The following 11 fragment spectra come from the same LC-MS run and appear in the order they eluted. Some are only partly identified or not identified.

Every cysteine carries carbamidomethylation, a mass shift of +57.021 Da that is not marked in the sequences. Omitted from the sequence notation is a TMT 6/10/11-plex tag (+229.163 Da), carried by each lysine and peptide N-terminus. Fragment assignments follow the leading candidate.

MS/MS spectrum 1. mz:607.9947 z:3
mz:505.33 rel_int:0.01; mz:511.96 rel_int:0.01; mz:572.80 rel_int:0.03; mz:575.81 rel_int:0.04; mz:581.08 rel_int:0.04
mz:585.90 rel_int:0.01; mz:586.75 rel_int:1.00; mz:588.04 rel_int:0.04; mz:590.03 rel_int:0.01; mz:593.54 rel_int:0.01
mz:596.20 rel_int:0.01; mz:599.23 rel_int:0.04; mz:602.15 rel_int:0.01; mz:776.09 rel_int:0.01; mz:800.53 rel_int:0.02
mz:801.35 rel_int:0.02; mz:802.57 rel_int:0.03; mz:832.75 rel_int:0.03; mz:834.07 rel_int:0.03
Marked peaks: none made
Top hit: ETQNM[+15.9949]AWSKPR
How sure: low
Also possible: none

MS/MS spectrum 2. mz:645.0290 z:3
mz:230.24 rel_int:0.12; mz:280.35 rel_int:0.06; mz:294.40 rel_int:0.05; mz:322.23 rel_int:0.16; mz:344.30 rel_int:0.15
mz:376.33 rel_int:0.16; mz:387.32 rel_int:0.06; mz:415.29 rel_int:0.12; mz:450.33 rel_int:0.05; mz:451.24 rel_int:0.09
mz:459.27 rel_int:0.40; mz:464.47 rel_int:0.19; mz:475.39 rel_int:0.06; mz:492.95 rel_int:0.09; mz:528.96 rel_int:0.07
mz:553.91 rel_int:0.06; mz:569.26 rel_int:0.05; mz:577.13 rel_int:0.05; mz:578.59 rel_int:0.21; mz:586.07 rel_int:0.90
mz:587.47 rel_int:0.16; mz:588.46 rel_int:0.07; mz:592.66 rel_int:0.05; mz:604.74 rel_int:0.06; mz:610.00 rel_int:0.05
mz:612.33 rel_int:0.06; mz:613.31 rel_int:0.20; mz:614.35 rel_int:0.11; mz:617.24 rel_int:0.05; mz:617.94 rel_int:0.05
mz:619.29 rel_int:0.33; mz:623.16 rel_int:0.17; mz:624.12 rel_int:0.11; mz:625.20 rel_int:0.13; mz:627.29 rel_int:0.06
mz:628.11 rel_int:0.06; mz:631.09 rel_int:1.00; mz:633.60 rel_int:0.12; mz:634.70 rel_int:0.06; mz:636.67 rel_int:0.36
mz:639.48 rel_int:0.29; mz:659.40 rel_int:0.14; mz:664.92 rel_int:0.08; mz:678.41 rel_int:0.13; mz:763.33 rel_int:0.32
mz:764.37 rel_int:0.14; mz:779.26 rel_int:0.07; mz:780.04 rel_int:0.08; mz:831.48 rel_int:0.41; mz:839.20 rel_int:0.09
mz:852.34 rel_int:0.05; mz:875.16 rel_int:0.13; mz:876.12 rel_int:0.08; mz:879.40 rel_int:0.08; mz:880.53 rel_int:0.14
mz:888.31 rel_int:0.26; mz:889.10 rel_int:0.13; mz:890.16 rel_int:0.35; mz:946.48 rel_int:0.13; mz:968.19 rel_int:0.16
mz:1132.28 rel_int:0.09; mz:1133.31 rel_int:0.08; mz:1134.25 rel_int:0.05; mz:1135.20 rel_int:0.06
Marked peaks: none made
Top hit: no confident match

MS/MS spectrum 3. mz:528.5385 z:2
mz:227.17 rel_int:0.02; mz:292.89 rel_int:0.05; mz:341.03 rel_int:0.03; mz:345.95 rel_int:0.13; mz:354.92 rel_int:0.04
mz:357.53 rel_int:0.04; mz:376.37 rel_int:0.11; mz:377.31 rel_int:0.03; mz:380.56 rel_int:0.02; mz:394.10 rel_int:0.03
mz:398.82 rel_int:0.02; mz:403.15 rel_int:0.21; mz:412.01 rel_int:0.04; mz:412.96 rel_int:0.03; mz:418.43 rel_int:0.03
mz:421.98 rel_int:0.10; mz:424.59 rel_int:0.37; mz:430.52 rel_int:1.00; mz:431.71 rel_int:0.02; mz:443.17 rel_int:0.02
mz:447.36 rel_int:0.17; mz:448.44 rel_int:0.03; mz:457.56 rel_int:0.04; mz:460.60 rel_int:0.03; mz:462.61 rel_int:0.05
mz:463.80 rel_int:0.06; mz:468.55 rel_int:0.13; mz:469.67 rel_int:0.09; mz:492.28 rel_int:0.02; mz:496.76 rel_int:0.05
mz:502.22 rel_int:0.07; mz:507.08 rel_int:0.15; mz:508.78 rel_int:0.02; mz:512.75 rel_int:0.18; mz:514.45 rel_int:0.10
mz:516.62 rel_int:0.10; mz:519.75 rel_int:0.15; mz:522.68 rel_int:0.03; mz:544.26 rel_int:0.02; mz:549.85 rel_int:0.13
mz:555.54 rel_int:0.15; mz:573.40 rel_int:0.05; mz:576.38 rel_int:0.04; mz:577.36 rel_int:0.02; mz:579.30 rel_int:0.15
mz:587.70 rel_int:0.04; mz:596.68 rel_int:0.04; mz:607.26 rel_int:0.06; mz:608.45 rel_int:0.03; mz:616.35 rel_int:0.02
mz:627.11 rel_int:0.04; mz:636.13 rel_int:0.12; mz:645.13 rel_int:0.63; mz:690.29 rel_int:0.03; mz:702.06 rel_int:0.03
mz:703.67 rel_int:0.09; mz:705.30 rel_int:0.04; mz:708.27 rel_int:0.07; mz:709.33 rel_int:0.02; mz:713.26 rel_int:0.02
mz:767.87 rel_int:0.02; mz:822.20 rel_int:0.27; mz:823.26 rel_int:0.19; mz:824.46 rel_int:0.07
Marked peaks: none made
Top hit: none found

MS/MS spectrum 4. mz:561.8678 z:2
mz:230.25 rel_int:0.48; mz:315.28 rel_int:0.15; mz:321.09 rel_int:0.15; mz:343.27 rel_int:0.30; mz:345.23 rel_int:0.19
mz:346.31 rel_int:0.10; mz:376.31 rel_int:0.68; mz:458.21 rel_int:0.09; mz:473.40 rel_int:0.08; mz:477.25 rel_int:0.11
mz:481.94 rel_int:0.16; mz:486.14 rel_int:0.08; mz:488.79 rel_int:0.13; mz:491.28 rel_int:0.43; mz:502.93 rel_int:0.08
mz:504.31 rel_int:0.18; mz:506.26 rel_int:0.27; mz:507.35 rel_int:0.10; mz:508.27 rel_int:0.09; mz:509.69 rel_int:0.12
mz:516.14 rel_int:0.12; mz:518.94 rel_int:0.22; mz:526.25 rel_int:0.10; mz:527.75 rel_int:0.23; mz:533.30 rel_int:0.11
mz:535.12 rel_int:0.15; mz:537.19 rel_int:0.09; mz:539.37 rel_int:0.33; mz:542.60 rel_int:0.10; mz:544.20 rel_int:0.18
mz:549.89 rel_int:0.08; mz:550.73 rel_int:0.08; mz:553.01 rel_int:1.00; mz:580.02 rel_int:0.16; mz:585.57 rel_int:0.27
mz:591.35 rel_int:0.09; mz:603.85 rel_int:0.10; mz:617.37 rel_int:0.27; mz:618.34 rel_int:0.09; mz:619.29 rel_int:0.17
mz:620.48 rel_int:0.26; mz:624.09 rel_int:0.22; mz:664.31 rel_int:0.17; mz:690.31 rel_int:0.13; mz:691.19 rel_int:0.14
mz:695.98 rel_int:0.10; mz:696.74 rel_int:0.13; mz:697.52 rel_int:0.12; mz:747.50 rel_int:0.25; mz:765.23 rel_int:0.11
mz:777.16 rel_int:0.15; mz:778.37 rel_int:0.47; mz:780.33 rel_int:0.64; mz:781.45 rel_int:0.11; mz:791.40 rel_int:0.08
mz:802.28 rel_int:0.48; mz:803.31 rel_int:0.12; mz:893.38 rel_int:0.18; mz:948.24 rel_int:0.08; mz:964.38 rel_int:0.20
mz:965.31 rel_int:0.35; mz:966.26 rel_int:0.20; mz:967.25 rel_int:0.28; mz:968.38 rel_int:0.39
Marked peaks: none made
Top hit: no reliable match

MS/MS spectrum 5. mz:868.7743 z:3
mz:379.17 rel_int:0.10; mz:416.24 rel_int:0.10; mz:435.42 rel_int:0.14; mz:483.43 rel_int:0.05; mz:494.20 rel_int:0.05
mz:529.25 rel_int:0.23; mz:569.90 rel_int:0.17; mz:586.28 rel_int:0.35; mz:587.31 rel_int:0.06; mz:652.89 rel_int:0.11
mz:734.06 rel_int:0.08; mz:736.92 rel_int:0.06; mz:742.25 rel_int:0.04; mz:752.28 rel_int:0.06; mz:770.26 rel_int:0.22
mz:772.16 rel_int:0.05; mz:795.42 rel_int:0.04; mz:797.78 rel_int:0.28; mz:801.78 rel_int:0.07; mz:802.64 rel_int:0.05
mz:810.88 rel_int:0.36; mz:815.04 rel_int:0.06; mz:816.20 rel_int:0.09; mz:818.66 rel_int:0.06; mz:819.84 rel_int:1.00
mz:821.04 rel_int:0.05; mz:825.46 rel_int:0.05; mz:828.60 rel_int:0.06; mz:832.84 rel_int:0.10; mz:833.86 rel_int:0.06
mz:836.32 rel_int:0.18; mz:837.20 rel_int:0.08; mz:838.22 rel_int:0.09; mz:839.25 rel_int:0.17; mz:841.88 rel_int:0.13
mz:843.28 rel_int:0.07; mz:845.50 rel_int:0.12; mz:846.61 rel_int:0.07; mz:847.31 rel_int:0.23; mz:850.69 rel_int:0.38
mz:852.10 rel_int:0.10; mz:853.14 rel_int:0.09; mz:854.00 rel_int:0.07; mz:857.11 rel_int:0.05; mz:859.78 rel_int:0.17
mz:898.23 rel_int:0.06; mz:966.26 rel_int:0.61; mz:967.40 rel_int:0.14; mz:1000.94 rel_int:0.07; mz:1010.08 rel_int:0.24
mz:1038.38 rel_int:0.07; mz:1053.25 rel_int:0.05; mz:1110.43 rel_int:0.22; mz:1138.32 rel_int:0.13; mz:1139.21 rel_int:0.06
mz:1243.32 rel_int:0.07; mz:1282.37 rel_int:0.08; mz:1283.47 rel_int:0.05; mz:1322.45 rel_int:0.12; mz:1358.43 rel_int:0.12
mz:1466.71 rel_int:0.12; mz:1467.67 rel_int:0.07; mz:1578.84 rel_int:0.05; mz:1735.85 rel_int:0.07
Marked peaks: none made
Top hit: no reliable match

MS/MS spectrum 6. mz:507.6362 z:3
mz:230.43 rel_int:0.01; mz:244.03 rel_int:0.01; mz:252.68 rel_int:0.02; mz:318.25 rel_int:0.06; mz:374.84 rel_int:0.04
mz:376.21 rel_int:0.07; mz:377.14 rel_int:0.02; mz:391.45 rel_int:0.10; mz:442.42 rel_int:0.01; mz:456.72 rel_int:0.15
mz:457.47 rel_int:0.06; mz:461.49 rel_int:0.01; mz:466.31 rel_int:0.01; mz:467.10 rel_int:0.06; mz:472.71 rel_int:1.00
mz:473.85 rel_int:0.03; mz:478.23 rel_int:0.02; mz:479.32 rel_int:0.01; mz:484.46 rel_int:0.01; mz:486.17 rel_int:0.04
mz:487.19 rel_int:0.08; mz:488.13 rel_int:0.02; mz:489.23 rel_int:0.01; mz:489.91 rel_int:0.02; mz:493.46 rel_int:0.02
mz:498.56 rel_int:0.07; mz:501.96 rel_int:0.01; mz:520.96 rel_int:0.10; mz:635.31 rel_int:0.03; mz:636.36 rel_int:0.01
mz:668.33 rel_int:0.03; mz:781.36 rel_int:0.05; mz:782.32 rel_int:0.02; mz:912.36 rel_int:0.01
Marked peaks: none made
Top hit: unknown

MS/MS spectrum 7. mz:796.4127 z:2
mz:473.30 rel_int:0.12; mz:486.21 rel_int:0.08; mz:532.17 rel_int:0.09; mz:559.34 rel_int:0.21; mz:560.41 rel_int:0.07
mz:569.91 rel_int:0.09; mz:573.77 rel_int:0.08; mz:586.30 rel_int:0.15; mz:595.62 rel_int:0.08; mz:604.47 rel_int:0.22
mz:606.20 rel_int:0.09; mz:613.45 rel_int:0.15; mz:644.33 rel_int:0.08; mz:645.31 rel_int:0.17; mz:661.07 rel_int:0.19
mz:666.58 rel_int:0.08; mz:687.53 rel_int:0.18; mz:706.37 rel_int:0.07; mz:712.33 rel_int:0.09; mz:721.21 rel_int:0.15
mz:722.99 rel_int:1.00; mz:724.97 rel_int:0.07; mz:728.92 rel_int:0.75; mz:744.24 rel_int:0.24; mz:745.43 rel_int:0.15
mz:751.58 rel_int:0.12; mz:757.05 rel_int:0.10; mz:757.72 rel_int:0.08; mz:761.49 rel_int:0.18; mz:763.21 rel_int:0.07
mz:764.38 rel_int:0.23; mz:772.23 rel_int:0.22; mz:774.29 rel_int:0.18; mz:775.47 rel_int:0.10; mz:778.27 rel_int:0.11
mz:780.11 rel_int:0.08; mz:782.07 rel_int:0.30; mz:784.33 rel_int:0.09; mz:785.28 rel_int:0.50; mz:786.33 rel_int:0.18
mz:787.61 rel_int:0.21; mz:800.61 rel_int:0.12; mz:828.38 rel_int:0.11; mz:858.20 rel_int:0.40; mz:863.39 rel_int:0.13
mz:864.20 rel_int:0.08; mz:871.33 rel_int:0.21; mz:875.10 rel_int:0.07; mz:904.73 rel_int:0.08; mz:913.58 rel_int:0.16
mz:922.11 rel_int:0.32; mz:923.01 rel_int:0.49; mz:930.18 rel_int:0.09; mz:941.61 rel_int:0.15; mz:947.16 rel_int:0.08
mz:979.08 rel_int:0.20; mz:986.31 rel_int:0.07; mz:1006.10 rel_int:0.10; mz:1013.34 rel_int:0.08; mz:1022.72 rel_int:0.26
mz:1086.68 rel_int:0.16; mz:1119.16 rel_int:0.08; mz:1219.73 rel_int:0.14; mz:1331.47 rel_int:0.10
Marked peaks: none made
Top hit: unassigned

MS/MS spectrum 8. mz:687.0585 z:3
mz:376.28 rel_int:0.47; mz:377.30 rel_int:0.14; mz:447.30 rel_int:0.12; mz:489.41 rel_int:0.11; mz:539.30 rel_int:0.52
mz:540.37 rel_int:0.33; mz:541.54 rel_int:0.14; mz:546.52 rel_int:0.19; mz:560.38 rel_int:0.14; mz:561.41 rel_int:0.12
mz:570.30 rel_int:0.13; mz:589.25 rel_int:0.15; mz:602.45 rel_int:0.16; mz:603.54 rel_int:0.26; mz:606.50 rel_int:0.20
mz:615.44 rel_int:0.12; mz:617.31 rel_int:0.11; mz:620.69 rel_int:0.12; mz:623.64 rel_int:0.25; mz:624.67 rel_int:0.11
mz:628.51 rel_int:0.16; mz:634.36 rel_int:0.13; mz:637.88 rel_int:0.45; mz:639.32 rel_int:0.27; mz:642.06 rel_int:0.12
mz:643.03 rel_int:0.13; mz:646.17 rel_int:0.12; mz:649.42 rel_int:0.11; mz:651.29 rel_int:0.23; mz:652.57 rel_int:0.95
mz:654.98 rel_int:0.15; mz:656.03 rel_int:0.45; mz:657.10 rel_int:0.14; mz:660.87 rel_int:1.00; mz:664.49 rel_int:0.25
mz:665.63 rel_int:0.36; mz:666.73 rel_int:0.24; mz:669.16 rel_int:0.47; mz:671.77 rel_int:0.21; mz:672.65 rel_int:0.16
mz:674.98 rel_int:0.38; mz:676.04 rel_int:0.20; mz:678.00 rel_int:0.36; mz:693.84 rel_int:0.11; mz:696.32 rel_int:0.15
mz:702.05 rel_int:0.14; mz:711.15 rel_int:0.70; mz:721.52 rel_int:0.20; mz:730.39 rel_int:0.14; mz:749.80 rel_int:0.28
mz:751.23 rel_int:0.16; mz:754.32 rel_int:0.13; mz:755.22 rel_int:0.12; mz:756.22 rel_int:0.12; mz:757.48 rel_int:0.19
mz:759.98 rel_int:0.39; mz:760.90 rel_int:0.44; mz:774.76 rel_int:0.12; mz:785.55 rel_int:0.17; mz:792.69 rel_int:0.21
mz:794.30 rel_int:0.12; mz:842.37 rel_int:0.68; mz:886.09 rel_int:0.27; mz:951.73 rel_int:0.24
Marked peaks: none made
Top hit: none found

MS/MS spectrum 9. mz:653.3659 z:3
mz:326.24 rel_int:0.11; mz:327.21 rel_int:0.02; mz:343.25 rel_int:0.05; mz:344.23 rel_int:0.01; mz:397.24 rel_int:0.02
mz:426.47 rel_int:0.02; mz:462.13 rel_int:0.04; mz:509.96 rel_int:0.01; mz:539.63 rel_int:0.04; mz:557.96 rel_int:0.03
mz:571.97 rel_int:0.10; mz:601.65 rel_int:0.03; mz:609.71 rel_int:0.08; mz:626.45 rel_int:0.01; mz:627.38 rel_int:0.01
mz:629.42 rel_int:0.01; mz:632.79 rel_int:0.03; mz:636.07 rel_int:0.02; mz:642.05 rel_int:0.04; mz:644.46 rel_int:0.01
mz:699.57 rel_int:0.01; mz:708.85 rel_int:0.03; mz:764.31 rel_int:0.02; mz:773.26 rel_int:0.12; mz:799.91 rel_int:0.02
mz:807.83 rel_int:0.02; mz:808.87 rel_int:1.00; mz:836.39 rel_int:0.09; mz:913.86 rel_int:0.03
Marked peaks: none made
Top hit: unknown

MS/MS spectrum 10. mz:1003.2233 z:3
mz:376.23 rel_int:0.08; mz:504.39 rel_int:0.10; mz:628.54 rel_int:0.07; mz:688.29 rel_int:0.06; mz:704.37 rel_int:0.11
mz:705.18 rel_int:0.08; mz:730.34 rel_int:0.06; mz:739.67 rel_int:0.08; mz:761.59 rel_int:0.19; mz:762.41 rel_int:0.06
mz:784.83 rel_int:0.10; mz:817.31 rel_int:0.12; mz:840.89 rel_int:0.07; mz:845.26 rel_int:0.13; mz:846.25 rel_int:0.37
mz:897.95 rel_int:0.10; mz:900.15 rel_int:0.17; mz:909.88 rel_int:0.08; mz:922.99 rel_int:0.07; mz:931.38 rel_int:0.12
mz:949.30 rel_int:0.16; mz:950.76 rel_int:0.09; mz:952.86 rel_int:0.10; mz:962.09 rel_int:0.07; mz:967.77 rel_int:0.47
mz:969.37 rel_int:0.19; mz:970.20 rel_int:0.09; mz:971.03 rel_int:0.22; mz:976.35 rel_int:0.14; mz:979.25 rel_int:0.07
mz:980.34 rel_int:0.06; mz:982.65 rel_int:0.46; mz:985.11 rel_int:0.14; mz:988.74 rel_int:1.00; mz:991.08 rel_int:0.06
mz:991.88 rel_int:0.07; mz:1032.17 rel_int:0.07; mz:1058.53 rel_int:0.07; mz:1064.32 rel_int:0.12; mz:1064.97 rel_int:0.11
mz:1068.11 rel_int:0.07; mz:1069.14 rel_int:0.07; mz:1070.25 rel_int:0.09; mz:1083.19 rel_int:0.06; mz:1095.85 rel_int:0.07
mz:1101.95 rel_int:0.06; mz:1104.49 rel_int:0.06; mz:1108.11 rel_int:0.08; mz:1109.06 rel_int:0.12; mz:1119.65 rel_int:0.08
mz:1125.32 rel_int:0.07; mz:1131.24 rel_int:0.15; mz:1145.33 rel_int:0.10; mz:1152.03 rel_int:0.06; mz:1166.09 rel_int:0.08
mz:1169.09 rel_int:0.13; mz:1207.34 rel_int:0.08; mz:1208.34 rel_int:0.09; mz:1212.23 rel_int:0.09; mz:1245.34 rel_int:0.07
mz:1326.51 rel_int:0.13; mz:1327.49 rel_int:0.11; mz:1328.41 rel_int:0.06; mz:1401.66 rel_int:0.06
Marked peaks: none made
Top hit: unidentified

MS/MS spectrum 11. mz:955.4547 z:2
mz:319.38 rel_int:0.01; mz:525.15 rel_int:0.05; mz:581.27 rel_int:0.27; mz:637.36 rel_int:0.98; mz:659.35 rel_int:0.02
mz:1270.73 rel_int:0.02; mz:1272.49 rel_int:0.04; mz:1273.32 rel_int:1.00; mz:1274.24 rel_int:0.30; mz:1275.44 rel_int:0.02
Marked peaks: none made
Top hit: no reliable match

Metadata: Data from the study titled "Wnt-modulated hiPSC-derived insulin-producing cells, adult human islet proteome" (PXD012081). Organism(s): Homo sapiens. Conditions of this sample: run type: fraction series; material: hiPSC-derived pancreatic endocrine cells and adult pancreatic islets (mixed in TMT pool); extract: basic pH reversed-phase peptide fraction. The digestion used trypsin. Instrument and fragmentation method: Orbitrap Fusion, CID. Fragments were measured at unit resolution, so match them within 0.5 m/z.